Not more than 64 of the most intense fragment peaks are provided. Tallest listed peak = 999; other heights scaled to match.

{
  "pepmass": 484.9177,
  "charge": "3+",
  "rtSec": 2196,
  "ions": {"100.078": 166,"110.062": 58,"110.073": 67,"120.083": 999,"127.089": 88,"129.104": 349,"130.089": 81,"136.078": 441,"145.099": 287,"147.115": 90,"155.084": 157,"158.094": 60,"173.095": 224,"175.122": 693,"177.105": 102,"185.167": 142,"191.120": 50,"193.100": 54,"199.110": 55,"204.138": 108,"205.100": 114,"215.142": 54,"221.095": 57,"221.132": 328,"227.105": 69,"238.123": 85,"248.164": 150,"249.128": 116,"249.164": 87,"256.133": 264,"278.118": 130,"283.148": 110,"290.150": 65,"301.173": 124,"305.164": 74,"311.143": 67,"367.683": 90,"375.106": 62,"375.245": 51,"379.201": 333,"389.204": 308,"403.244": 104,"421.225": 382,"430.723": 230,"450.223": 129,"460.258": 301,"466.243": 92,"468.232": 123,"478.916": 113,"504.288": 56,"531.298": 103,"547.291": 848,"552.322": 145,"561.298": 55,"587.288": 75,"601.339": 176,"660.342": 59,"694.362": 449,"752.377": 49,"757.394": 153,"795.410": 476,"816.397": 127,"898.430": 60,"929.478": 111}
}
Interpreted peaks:
- y1 +K, 147.115
- y2 +T, 248.164
- y4 +SD, 450.223
- y5 +H, 587.288
- y7 +TQ, 816.397
- y8 +L, 929.478
- b2 +FG, 205.100
- y1-H2O, 129.104
- y1-NH3, 130.089
- y3-H2O 2+, 173.095
- a2, 177.105
- parent-H2O 3+, 478.916
- internal GGY, 278.118
- immonium H, 110.073
- immonium F, 120.083
- immonium Y, 136.078
Matches:
1) FGGYVLTQHSDTK | firm
Error: +18.4 ppm
Intensity explained: 29%
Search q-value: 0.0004
From protein: Phosphoglucosamine mutase (glmM, A0A1D2JTH2)
Location: 29-41
Order not shown by the fragments: F1-G2, G3-V5, T7-Q8, S10-D11
Probably co-isolated: ATTFSGLDR/2 at m/z 484.25, with y1 175.122, y2 290.150, y4 460.258, y5 547.291, y6 694.362, y7 795.410

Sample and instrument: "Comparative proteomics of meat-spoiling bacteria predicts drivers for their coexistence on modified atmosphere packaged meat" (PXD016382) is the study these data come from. Experimental condition: material: bacterial cells; medium: meat simulation medium; time: exponential growth phase. Digestion was done with trypsin. Recorded with HCD fragmentation (instrument: Q Exactive HF-X).